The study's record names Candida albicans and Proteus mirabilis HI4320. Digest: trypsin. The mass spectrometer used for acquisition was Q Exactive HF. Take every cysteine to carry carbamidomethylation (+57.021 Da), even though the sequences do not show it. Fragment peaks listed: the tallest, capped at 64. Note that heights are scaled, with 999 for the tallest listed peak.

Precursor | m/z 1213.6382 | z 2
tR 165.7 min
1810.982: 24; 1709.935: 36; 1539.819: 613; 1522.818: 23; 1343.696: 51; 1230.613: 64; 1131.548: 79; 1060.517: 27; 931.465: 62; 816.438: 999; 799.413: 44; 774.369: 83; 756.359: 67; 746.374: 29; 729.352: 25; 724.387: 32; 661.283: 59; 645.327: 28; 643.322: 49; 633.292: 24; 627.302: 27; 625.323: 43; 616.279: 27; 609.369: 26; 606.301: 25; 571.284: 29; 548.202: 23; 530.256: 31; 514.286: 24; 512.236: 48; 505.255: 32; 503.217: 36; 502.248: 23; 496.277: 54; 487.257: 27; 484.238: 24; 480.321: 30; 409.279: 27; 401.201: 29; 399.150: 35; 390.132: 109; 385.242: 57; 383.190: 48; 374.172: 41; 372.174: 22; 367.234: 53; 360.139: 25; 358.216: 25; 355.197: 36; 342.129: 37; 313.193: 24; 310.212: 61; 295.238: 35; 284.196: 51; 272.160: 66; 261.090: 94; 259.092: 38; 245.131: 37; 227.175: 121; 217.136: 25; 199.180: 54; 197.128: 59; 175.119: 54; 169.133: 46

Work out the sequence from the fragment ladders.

For the precursor at m/z 1213.6382 in charge state 2+, the neutral mass is 2425.262 Da.

y ions in order from the C-terminus, measured from water plus a proton (19.018):
y1 175.119: +156.101 = R
y(n) 505.255: +330.136 = an unread stretch
y(n) 606.301: +101.046 = T
y(n) 816.438: +210.137 = a gap, perhaps L/I + P
y(n) 931.465: +115.027 = D
y(n) 1060.517: +129.052 = E
y(n) 1131.548: +71.031 = A
y(n) 1230.613: +99.065 = V
y(n) 1343.696: +113.083 = L/I
y(n) 1539.819: +196.123 = a gap, perhaps P + V
y(n) 1709.935: +170.116 = a gap, perhaps A + V, or G + L/I
y(n) 1810.982: +101.047 = T
Going from the last y ion to the whole peptide (MH+): 615.29 = an unread stretch

b-ion series, N-terminus onward, starting at 1.007 (a proton):
b2 227.175: +226.168 = a gap consistent with L/I + L/I
b3 358.216: +131.041 = M
b4 487.257: +129.041 = E
b(n) 774.369: +287.112 = a gap, perhaps T + W

b 487.257 plus y 1810.982 differs from the neutral mass plus two protons by 129.04 = E
b 774.369 plus y 1709.935 differs from the neutral mass plus two protons by 57.03 = G
b 774.369 plus y 1539.819 differs from the neutral mass plus two protons by 113.09 = L/I

These steps get as far as {226.168}MEETGL{196.123}LVAED{210.137}T{330.136}R, leaving the gaps open. Each L may be isoleucine.

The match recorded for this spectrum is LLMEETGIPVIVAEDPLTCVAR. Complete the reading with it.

LL accounts for the 226.168 gap (calc. 226.168).
PV accounts for the 196.123 gap (calc. 196.121).
PL accounts for the 210.137 gap (calc. 210.137).
C[+57.0215]VA accounts for the 330.136 gap (calc. 330.136).
Total: 2425.260 Da calculated, 2425.262 Da from the precursor.

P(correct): 0.99
Matched peaks:
  169.133 internal PV-CO
  175.119 y1
  197.128 internal PV
  199.180 a2
  217.136 internal LM-CO
  227.175 b2
  245.131 internal LM
  259.092 internal EE
  261.090 internal ME
  272.160 internal TGI
  284.196 internal IVA
  310.212 internal IPV
  342.129 internal EDP
  358.216 b3
  360.139 internal EET
  367.234 internal GIPV
  374.172 internal LME
  390.132 internal MEE
  401.201 internal ETGI
  409.279 internal PVIV
  480.321 internal PVIVA
  487.257 b4
  503.217 internal LMEE
  505.255 y4
  606.301 y5
  746.374 a7
  756.359 b7-H2O
  774.369 b7
  799.413 y7-NH3
  816.438 y7
  931.465 y8
  1060.517 y9
  1131.548 y10
  1230.613 y11
  1343.696 y12
  1539.819 y14
  1709.935 y16
  1810.982 y17